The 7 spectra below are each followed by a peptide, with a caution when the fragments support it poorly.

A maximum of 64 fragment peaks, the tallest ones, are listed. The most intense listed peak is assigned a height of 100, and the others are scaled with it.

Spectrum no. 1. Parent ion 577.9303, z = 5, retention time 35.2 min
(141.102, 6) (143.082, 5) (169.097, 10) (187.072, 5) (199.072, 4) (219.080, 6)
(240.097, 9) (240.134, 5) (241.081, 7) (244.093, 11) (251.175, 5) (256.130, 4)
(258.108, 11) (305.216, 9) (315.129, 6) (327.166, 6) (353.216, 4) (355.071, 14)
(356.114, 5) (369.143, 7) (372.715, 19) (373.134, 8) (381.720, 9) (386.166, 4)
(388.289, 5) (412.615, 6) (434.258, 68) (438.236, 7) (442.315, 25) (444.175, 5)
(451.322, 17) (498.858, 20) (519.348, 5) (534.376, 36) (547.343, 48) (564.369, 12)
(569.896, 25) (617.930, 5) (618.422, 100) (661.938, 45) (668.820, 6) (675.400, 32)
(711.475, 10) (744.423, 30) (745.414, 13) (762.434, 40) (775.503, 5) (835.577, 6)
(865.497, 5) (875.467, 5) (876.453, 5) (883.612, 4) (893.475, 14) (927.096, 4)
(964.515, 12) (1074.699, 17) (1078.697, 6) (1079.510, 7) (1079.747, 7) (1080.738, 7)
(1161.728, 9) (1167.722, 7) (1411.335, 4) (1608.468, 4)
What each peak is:
internal PA-CO 141.102
internal AA 143.082
internal PA 169.097
internal AD 187.072
internal SM 219.080
internal QE-H2O 240.097
internal PAA 240.134
internal DQ 244.093
internal SPA 256.130
internal QE 258.108
whole tag 305.216
internal ADQ 315.129
internal SPAA 327.166
internal PAAI 353.216
internal DQE 373.134
internal QEQ 386.166
y6(3+) 412.615
b1 434.258
y2(2+) 442.315
internal ADQE 444.175
y1 451.322
y3(2+) 498.858
a2 519.348
y4(2+) 534.376
b2 547.343
y5(2+) 569.896
y6(2+) 618.422
y7(2+) 661.938
b3 675.400
y8(2+) 711.475
b4-H2O 744.423
b4-NH3 745.414
b4 762.434
y9(2+) 775.503
b5-H2O 875.467
b5-NH3 876.453
b5 893.475
b6 964.515
Peptide candidates:
* [+304.2071]-ELQSMADQEQVSPAAIK[+304.2071]K[+304.2071] - 99%
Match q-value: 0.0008; Protein match: Pyrroline-5-carboxylate reductase 1, mitochondrial (PYCR1, P32322); Order taken from the database: D7-E9

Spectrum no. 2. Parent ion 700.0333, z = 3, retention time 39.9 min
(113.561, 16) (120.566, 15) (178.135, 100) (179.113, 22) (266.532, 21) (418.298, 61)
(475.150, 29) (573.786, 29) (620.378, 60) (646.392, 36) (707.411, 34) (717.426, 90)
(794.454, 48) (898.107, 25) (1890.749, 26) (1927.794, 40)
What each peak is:
b1 418.298
internal PDM[+15.9949]D 475.150
b3 620.378
y6 646.392
b4 707.411
y7 717.426
b5 794.454
Peptide candidates:
* [+304.2071]-IMASSPDM[+15.9949]DLATVSALR - 90%
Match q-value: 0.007; Protein match: Pyrroline-5-carboxylate reductase 1, mitochondrial (PYCR1, P32322); Order taken from the database: M2-A3, P6-L10, T12-R17

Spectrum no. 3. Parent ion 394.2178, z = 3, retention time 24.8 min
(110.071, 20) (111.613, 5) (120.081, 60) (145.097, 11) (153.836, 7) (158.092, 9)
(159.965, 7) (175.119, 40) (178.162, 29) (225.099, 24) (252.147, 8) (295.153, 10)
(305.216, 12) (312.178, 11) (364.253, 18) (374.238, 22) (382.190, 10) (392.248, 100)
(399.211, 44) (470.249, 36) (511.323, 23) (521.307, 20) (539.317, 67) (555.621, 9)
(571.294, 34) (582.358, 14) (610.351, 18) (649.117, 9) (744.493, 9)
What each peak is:
imm H 110.071
imm F 120.081
y1-NH3 158.092
y1 175.119
internal SH 225.099
y2-NH3 295.153
whole tag 305.216
y2 312.178
a1 364.253
y3-NH3 382.190
b1 392.248
y3 399.211
y4 470.249
a2 511.323
b2-H2O 521.307
b2 539.317
y5 571.294
a3 582.358
b3 610.351
Peptide candidates:
* [+304.2071]-SFATASHR - 99%
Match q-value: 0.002; Protein match: Bcl-2-associated transcription factor 1 (BCLAF1, Q9NYF8); Order taken from the database: none

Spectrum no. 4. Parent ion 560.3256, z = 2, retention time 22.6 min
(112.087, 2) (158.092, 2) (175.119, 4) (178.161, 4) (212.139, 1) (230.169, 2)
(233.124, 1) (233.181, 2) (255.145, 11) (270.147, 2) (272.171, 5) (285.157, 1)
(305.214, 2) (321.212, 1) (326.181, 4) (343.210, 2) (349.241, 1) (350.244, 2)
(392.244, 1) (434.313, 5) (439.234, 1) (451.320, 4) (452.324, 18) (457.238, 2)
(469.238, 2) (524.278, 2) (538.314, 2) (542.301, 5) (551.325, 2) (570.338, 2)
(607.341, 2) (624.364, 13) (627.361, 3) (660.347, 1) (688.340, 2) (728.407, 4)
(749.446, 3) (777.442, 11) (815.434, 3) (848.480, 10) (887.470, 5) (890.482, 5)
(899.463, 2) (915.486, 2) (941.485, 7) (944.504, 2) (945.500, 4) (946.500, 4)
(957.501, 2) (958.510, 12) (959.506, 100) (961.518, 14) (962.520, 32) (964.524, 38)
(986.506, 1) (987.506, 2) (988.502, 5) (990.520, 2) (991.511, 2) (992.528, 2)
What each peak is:
imm R-NH3 112.087
y1-NH3 158.092
y1 175.119
y2-NH3 255.145
y2 272.171
whole tag 305.214
y3-NH3 326.181
y3 343.210
b1 392.244
p-H2O(2+) 551.325
y5 570.338
b4 607.341
y6 627.361
y7 728.407
a5 749.446
b5 777.442
b6 848.480
Peptide candidates:
* [+304.2071]-STGGK[+42.0106]APR - 98%
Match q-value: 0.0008; Order taken from the database: none

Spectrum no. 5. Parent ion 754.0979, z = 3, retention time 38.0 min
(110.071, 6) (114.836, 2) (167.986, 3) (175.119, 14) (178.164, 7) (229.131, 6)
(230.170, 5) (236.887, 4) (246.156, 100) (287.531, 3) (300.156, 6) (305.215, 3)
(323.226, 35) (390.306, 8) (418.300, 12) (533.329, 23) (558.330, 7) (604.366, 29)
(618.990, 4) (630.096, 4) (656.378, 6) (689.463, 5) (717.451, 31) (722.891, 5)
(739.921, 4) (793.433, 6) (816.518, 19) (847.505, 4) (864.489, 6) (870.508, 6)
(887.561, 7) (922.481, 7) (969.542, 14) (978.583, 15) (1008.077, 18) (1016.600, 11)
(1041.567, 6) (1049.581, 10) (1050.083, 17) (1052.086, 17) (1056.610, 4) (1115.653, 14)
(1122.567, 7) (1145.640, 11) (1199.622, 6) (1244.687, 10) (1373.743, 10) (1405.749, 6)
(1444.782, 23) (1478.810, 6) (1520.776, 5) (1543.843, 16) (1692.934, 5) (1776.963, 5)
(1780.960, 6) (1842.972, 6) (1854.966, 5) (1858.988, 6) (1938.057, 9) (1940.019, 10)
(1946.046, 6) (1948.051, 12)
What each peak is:
imm H 110.071
y1 175.119
internal VEA 300.156
whole tag 305.215
y6(2+) 558.330
y9(2+) 722.891
b4 816.518
b5 887.561
b6 1016.600
y6 1115.653
b7 1145.640
y7 1244.687
y8 1373.743
y9 1444.782
Peptide candidates:
* [+304.2071]-K[+42.0106]LVEAEELEEK[+304.2071]HR - 75%

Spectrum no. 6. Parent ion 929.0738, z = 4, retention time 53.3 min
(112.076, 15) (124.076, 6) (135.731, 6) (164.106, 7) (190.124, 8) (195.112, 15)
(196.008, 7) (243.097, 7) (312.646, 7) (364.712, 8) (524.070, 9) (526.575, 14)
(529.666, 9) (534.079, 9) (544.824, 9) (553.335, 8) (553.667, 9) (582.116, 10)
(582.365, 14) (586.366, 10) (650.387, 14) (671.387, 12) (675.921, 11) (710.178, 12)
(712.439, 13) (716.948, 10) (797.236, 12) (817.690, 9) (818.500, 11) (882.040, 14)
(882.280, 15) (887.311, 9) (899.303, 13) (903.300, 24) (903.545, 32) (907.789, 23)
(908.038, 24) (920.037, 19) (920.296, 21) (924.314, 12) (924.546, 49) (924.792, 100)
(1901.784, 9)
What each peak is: no ion series assigned
Peptide candidates: unassigned

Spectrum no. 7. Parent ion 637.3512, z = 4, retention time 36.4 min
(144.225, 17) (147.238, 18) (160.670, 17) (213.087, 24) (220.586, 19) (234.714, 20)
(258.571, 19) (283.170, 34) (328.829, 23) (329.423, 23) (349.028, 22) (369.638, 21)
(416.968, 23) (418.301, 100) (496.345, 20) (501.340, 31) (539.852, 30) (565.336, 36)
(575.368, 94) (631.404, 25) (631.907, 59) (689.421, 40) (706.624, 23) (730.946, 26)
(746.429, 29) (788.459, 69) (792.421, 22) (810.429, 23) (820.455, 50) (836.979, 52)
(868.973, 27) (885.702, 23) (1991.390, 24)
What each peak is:
internal PD 213.087
b1 418.301
b2-CH4SO 501.340
y7(2+) 539.852
b2 565.336
y8(2+) 575.368
y9(2+) 631.907
y10(2+) 689.421
y12-CH4SO(2+) 788.459
b5-H2O 792.421
b5 810.429
y12(2+) 820.455
y13-CH4SO(2+) 836.979
y13(2+) 868.973
Peptide candidates:
* [+304.2071]-IM[+15.9949]ASSPDM[+15.9949]DLATVSALRK[+304.2071] - 90%
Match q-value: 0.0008; Protein match: Pyrroline-5-carboxylate reductase 1, mitochondrial (PYCR1, P32322); Order taken from the database: A3-S5, D7-M8, T12-K18

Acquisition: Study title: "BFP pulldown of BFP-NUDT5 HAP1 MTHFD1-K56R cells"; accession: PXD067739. The sample comes from Homo sapiens. Sample conditions: strain: HAP1; material: cells; genotype: MTHFD1 K56R; extract: BFP pulldown. Proteins were subjected to digestion with trypsin. Instrument used: Orbitrap Fusion Lumos. Fragmentation used: HCD.